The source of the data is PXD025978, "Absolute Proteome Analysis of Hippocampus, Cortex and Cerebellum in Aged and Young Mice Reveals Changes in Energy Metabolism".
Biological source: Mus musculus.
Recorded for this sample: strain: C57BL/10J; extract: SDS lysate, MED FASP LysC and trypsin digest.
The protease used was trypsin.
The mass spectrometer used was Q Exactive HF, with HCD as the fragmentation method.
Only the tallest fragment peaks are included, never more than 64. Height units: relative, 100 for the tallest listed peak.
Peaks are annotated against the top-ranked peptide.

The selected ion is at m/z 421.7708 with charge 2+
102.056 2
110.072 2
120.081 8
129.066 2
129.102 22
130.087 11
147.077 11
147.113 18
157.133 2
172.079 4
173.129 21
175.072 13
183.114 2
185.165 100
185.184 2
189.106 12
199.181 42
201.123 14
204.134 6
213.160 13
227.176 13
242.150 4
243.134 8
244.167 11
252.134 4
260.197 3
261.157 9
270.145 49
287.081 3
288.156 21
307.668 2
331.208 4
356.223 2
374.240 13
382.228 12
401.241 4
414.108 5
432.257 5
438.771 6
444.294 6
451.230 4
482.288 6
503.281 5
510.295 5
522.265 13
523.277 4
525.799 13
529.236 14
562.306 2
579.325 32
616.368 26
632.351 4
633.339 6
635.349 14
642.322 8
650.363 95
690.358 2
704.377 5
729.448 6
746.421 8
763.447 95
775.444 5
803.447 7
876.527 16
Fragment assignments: 147.113 is y1 | 260.197 is y2 | 374.240 is y3 | 503.281 is y4 | 616.368 is y5 | 729.448 is y6 | 227.176 is b2 | 129.102 is y1-H2O | 130.087 is y1-NH3 | 356.223 is y6-H2O²⁺ | 199.181 is a2 | 102.056 is E immonium
Ranked matches:
* LILENLK, 60%
* LLLELNK, 25%
* something unlisted, 15%
Measured neutral mass: 841.527 Da
Likely also present: VISSILAFREK/3 at m/z 421.59, with 213.160 is b2 | 432.257 is y3 | 579.325 is y4 | 650.363 is y5 | 763.447 is y6 | 876.527 is y7